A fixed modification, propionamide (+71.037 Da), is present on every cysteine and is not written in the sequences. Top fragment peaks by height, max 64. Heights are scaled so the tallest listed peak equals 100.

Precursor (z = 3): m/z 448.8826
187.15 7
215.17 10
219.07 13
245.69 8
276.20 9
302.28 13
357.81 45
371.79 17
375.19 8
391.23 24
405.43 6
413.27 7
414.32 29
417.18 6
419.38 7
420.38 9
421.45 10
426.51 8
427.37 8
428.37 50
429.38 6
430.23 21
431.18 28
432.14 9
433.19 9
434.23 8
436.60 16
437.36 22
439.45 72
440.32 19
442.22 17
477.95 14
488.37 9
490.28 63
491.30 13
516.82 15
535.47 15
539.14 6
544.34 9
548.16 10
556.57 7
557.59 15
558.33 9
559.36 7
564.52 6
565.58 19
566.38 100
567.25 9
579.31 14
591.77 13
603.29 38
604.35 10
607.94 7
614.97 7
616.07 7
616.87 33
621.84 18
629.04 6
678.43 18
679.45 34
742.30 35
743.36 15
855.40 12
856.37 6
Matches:
* N[Deamidated]GKDYYLVDEK 95%
Modifications: deamidation on N1 | Elemental formula: C60H89N13O22 | Monoisotopic mass: 1343.6245 Da | Bond coverage: 5 of 10 | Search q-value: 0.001 | Source protein: Cell surface protein putative penicillin-binding protein cwp20 (cwp20, Q18BY9) | Species: Clostridioides difficile | Observed mass: 1343.626 Da | Order taken from the database: N1-Y5, E10-K11
Peaks accounted for: y_4 490.28 | b_7^2 428.37 | y_5 603.29 | b_6 742.30 | y_3 391.23 | b_6^2 371.79 | b_9^2 535.47 | b_6 isotope 743.36 | b_5 579.31 | b_8^2 477.95 | y_5^2 302.28 | y_4 isotope 491.30 | b_7 855.40 | y_5 isotope 604.35 | y_2 276.20 | y_4^2 245.69 | b_7-H2O^2 419.38 | b_7 isotope 856.37

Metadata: organism=Clostridioides difficile 630. Experimental condition: strain: 630Δerm; material: cells; extract: cytosolic protein fraction; medium: brain heart infusion (BHI) complex medium; time: late exponential phase; internal standard: 15N-labelled cells grown on 15N-CDCM. Proteins were subjected to digestion with trypsin. Acquisition: CID on LTQ Orbitrap Velos. The fragment scans are low resolution (about ±0.5 m/z).